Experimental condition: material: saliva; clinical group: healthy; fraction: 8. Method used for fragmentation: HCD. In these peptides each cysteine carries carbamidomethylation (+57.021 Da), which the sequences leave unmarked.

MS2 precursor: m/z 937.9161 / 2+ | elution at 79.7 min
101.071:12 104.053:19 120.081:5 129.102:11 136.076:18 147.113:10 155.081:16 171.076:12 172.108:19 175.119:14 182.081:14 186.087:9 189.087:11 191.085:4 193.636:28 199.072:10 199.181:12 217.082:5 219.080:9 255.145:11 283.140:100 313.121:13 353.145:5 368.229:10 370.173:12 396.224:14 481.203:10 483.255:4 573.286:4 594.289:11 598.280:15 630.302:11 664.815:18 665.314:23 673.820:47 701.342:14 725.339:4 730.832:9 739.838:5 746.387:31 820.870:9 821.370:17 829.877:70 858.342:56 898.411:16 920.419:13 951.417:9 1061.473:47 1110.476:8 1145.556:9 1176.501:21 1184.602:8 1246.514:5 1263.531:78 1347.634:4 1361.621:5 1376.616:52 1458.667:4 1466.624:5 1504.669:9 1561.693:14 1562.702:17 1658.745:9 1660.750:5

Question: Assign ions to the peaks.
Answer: y1 = 182.081, y2 = 313.121, y7 = 898.411, y8 = 1061.473, y9 = 1176.501, y10 = 1263.531, y11 = 1376.616, y12 = 1504.669, y13 = 1561.693, y14 = 1658.745, y14++ = 829.877, b2 = 217.082, b12 = 1361.621, b14 = 1562.702, y10-NH3 = 1246.514, y14-H2O++ = 820.870, y14-NH3++ = 821.370, b2-H2O = 199.072, b4-H2O = 353.145, b5-H2O = 481.203, b6-H2O = 594.289, a2 = 189.087, int. PG = 155.081, int. GQ = 186.087, int. SM-CO = 191.085, int. SM = 219.080, int. PGQ = 283.140, int. SPGQ = 370.173, int. PGQL = 396.224, int. PGQLS = 483.255, int. PGQLSD = 598.280, immonium Q = 101.071, immonium M = 104.053, immonium Y = 136.076

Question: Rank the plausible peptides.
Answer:
  ESPGQLSDYRVENSMY, probability 0.99

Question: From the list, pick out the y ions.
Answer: y1, y2, y7, y8, y9, y10, y11, y12, y13 and y14.

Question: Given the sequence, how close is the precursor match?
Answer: Theoretical m/z = 937.9149, thus error = +1.3 ppm.

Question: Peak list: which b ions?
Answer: b2, b12 and b14.